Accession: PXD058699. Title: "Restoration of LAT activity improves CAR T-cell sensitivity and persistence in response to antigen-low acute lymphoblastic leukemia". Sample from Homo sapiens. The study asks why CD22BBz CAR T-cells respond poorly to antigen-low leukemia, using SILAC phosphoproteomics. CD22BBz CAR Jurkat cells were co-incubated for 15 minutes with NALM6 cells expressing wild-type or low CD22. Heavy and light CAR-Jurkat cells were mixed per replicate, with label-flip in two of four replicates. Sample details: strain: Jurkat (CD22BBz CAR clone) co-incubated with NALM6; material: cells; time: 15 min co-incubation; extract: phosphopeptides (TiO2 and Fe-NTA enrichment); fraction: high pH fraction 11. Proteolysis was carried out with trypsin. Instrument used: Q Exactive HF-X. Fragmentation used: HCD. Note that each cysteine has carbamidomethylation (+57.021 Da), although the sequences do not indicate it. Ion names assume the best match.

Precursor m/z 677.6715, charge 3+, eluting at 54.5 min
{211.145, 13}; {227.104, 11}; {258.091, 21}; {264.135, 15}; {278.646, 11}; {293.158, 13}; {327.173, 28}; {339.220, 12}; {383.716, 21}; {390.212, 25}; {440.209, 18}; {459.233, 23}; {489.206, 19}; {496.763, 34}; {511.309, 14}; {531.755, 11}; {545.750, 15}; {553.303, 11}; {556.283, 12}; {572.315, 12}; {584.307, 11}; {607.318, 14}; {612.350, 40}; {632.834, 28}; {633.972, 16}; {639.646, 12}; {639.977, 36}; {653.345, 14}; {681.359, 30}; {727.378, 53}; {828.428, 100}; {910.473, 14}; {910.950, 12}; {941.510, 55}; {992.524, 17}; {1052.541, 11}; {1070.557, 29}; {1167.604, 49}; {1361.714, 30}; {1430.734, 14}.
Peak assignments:
828.428 → y8
941.510 → y9
727.378 → y7
1167.604 → y11
612.350 → y6
639.977 → y17 3+
496.763 → b9-H3PO4 2+
1361.714 → y13
681.359 → y13 2+
1070.557 → y10
632.834 → y12 2+
390.212 → int(PCK[Label:2H(4)])
383.716 → b7-H3PO4 2+
258.091 → int(PC)
992.524 → b9-H3PO4
545.750 → b9 2+
1430.734 → y14-H3PO4
910.473 → y17-H3PO4 2+
511.309 → y5
211.145 → b2
293.158 → int(CK[Label:2H(4)])
339.220 → y3
572.315 → b5-H3PO4
1052.541 → y10-H2O
553.303 → b10-H3PO4 2+
584.307 → y11 2+
227.104 → int(PE)
Likeliest peptide: IPCK[Label:2H(4)]S[Phospho]PPPELTDTATSTK[Label:2H(4)]
Certainty: 99%
Chemical formula: C83H132[2H]8N21O33PS | Calculated mass: 2029.9883 Da | Share of listed intensity explained: 78% | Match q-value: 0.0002 | Protein match: Proliferation marker protein Ki-67 (MKI67, P46013) | Protein positions: 2584-2601 | Taxon: Homo sapiens